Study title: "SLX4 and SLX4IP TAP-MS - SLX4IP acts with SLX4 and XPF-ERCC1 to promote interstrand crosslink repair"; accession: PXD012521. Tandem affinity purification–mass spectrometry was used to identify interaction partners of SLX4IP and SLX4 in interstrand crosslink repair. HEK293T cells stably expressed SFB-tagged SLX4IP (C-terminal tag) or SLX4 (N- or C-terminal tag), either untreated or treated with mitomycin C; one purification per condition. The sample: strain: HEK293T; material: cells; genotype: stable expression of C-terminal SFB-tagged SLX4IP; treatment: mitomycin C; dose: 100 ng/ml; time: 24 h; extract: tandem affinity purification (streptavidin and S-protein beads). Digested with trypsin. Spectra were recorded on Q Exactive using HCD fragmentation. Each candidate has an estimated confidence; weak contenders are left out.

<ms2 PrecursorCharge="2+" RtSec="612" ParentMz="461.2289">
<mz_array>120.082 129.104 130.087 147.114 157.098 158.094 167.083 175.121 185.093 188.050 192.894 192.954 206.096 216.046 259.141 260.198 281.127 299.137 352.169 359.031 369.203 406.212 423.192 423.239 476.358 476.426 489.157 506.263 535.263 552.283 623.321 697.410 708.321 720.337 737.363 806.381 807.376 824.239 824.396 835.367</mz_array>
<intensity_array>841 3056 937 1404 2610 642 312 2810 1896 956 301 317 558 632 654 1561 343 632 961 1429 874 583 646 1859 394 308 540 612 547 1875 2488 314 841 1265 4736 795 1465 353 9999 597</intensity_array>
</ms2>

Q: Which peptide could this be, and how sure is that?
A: PSNAEFTR
Estimated confidence: 0.99

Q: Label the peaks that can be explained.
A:
mz,ion
175.121,y(1)
423.239,y(3)
552.283,y(4)
623.321,y(5)
737.363,y(6)
824.396,y(7)
185.093,b(2)
299.137,b(3)
158.094,y(1)-17
259.141,y(2)-17
406.212,y(3)-17
720.337,y(6)-17
806.381,y(7)-18
807.376,y(7)-17
167.083,b(2)-18
281.127,b(3)-18
157.098,a(2)
120.082,immonium F

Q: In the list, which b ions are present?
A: b2 and b3.

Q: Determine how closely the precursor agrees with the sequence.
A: The theoretical value, m/z 461.2249, yields a relative error of +8.7 ppm.

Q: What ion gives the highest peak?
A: The identity of the m/z 824.396 peak is y(7): the last 7 residues (SNAEFTR), charge 1+.